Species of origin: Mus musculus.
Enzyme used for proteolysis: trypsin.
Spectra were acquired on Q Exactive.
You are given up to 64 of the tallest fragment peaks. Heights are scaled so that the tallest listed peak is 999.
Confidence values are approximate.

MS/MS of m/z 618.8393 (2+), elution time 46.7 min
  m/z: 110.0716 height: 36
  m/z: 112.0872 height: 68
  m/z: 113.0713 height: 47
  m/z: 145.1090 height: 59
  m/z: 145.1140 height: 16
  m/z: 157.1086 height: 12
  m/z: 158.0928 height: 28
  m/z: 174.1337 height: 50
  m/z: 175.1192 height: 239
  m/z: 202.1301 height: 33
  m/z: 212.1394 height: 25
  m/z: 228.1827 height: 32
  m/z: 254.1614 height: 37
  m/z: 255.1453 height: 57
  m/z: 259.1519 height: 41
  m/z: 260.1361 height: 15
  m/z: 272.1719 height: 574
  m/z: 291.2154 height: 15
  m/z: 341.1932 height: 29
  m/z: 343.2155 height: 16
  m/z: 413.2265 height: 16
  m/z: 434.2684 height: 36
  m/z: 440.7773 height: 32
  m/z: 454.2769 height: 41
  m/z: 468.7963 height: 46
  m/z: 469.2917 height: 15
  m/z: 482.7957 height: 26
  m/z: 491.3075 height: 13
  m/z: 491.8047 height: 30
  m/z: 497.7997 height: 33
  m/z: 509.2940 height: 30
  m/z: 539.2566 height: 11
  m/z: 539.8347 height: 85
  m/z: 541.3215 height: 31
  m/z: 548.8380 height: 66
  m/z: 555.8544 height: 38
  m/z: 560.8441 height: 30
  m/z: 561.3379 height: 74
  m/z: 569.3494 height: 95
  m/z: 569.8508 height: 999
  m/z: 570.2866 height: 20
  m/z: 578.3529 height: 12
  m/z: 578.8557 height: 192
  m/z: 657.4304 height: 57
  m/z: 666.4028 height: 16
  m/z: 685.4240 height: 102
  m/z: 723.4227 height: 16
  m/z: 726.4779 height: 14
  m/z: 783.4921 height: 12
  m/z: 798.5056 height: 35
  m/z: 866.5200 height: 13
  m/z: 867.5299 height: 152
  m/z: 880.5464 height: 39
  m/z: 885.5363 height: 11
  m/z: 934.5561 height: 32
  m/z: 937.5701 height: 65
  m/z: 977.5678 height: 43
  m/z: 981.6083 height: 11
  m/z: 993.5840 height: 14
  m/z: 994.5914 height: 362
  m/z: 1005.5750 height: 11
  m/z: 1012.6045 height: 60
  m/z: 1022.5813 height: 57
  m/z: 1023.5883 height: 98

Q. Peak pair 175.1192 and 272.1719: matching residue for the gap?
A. The match is proline (P): gap 97.0527, residue mass 97.0528.

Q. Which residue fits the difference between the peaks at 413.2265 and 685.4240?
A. The observed gap, 272.1975, agrees with the residue mass of lysine (K) with an iTRAQ 4-plex tag, 272.1970.

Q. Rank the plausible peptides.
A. (itraq4)-GGPGK(itraq4)LS(ph)PR, 99%

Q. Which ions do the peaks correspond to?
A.
ion	m/z
R-NH3 immonium	112.0872
tag ion	145.1090
y1-H2O	157.1086
y1-NH3	158.0928
a1	174.1337
y1	175.1192
b1	202.1301
y2-H2O	254.1614
y2-NH3	255.1453
b2	259.1519
y2	272.1719
y3-H3PO4	341.1932
b5^2+	343.2155
b4	413.2265
b7-H3PO4^2+	434.2684
y7-H3PO4^2+	440.7773
y4-H3PO4	454.2769
y8-H3PO4^2+	469.2917
b8-H3PO4^2+	482.7957
p-H3PO4^2+	569.8508
a5	657.4304
b5	685.4240
y5-H3PO4	726.4779
y6-H3PO4	783.4921
b6	798.5056
b7-H3PO4	867.5299
y7-H3PO4	880.5464
y8-H3PO4	937.5701

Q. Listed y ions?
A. y1 and y2.

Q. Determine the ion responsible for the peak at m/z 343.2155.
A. m/z: 343.2155 | Ion: b5^2+ | Description: the first 5 residues (GGPGK), charge 2+

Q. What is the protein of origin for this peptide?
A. TP53-binding protein 1 (Tp53bp1, P70399), residues 1353 to 1361; the same sequence is also encoded elsewhere (other genes: 1).